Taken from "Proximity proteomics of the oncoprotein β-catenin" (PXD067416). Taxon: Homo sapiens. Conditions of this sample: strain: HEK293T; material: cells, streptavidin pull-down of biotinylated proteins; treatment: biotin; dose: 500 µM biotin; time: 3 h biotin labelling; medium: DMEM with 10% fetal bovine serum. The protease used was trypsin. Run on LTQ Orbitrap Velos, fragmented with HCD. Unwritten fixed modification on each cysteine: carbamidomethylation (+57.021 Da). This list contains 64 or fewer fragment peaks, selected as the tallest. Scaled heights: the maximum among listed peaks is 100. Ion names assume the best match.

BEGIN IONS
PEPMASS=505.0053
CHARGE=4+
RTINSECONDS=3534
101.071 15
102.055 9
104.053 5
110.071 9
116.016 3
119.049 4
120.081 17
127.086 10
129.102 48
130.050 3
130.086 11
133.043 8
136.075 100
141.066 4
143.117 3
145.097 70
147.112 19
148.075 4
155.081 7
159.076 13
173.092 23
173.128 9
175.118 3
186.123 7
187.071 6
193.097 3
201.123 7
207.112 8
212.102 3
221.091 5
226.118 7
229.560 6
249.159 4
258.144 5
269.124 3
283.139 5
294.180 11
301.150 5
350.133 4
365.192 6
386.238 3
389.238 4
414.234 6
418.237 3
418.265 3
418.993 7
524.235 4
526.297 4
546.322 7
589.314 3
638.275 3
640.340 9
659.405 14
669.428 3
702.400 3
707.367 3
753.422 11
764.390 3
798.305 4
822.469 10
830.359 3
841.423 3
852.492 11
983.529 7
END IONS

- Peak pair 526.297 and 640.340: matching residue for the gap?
  The difference is 114.043, which corresponds to asparagine (N), residue mass 114.043.

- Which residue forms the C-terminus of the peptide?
  Lysine, K.

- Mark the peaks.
  * 147.112 = y1+
* 389.238 = y3+
* 526.297 = y4+
* 640.340 = y5+
* 753.422 = y6+
* 852.492 = y7+
* 983.529 = y8+
* 707.367 = y12++
* 764.390 = y13++
* 841.423 = y15++
* 173.092 = b2+
* 129.102 = y1-H2O+
* 130.086 = y1-NH3+
* 258.144 = y2-H2O+
* 418.237 = y7-NH3++
* 155.081 = b2-H2O+
* 145.097 = a2+
* 193.097 = int. YG-CO
* 212.102 = int. PN
* 221.091 = int. YG
* 269.124 = int. GPN
* 365.192 = int. INH
* 102.055 = imm E
* 104.053 = imm M
* 110.071 = imm H
* 136.075 = imm Y

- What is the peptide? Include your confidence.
  TAYGPNGMNKMVINHLEK
Confidence: 99%
Could also be: none found